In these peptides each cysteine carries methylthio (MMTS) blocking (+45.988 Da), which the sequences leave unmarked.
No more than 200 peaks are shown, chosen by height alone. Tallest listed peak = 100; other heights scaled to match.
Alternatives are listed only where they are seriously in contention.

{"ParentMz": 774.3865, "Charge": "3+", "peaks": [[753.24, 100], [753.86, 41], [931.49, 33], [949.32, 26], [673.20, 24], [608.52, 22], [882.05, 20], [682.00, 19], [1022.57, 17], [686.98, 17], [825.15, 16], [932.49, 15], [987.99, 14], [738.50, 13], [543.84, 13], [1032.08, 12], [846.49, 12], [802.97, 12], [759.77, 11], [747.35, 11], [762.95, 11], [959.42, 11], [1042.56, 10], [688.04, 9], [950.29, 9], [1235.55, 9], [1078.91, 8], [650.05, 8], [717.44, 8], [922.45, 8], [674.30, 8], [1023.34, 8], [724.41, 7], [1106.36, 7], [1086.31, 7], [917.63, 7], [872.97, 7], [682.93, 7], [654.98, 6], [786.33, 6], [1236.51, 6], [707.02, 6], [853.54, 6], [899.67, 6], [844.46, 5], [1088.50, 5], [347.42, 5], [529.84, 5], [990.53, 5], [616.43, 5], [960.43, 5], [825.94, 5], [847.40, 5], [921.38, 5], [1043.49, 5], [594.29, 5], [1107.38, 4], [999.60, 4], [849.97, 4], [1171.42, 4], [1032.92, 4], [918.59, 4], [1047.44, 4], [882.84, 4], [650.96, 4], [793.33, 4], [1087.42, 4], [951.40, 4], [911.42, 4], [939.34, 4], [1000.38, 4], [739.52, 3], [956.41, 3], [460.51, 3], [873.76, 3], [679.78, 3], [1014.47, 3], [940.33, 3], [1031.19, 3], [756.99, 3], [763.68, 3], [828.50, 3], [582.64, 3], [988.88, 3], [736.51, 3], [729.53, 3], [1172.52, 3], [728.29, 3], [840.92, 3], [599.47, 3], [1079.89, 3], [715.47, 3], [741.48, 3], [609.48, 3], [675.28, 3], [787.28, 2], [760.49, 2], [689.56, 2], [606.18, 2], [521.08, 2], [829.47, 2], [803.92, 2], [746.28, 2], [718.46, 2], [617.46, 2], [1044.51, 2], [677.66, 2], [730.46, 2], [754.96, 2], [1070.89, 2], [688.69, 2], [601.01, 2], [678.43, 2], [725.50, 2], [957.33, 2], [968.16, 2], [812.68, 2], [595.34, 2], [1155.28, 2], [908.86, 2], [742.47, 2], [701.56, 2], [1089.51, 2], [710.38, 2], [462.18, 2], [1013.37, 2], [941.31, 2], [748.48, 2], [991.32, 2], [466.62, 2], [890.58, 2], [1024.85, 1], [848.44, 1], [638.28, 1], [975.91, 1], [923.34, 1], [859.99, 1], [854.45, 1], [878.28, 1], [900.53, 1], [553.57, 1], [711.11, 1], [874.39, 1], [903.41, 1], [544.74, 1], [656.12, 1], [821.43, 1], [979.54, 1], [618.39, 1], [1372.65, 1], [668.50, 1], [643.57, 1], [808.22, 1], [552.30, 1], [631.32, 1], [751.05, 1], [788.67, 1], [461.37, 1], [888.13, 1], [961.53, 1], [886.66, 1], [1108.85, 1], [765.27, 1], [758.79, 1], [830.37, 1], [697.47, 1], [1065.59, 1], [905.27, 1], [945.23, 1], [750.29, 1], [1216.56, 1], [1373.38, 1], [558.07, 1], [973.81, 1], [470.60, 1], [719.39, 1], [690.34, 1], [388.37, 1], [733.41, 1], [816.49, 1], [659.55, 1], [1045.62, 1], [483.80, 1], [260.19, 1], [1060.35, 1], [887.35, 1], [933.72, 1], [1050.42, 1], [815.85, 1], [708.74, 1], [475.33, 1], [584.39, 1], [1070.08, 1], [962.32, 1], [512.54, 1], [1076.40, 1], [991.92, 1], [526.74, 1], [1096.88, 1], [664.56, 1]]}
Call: TREGNDLYHEM[+15.9949]IETGVISLK, confident
PTMs: oxidation on M11; Precursor error: +0.3 ppm; Bonds covered: 12 of 19; From protein: ATP synthase subunit beta (BEMITA_LOCUS2140, A0A9P0A2J4); Residues: 232-251; Protein's organism: Bemisia tabaci; Order taken from the database: T1-D6, S18-K20
Assignments:
y6 616.43
y7 717.44
y8 846.49
y9 959.42
y11 1235.55
y12^2+ 686.98
y14^2+ 825.15
b6 673.20
b7 786.33
b8 949.32
b9 1086.31
b9^2+ 543.84
b10^2+ 608.52
b11^2+ 682.00
b12^2+ 738.50
b13^2+ 802.97
b15^2+ 882.05
b16^2+ 931.49
b17^2+ 987.99
b18-18^2+ 1022.57
b19-18^2+ 1078.91
y13-17^2+ or y13-18^2+ 759.77
y6 iso1 617.46
b6 iso1 674.30
y7 iso1 718.46
b7 iso1 787.28
y8 iso1 847.40
b8 iso1 950.29
y9 iso1 960.43
b9 iso1 1087.42
y11 iso1 1236.51

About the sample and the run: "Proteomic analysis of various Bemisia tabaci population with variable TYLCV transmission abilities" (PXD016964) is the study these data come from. Organism: Bemisia tabaci. Experimental condition: material: whole adult insects; medium: cotton seedlings. Digestion enzyme: trypsin. Source instrument: LTQ Orbitrap Velos. Low-resolution MS/MS; allow 0.5 m/z on fragment masses.